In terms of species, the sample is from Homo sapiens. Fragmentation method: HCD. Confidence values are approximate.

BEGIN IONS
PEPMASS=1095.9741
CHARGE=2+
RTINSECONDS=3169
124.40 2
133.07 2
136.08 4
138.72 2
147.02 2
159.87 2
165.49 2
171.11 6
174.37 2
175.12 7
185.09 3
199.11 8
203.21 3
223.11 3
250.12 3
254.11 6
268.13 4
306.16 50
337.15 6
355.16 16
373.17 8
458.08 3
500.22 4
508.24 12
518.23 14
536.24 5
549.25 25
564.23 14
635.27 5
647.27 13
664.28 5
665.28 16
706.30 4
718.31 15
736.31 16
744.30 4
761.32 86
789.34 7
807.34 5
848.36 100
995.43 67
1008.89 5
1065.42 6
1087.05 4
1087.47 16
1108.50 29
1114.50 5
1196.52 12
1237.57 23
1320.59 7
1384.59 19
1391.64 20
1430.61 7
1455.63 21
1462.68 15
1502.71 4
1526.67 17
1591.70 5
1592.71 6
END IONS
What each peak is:
- 175.12: y1
- 306.16: y2
- 549.25: y4
- 664.28: y5
- 761.32: y6
- 848.36: y7
- 995.43: y8
- 1108.50: y9
- 1237.57: y10
- 1384.59: y11
- 1455.63: y12
- 1526.67: y13
- 199.11: b2
- 373.17: b4
- 536.24: b5
- 665.28: b6
- 736.31: b7
- 807.34: b8
- 1196.52: b11
- 1430.61: b13
- 744.30: y6-NH3
- 1320.59: y11-CH4SO
- 1391.64: y12-CH4SO
- 1462.68: y13-CH4SO
- 1591.70: y14-CH4SO
- 268.13: b3-H2O
- 355.16: b4-H2O
- 518.23: b5-H2O
- 647.27: b6-H2O
- 718.31: b7-H2O
- 789.34: b8-H2O
- 1065.42: b10-H2O
- 171.11: a2
- 508.24: a5
- 1087.47: precursor-NH3^2
- 185.09: internal-PS
- 564.23: internal-PSSYE
- 635.27: internal-PSSYEA
- 136.08: Y immonium
- 1592.71: y14-CH4SO isotope
Proposed peptides:
* TPSSYEAAM[+15.9949]ELFSPDQDMR	99%
PTMs: oxidation on M9
Calculated mass: 2189.9245 Da
Mass error: +4.2 ppm
From protein: Uteroglobin (SCGB1A1, P11684)
Residues: 38-56
Taxon: Homo sapiens
Order taken from the database: T1-P2, Q16-D17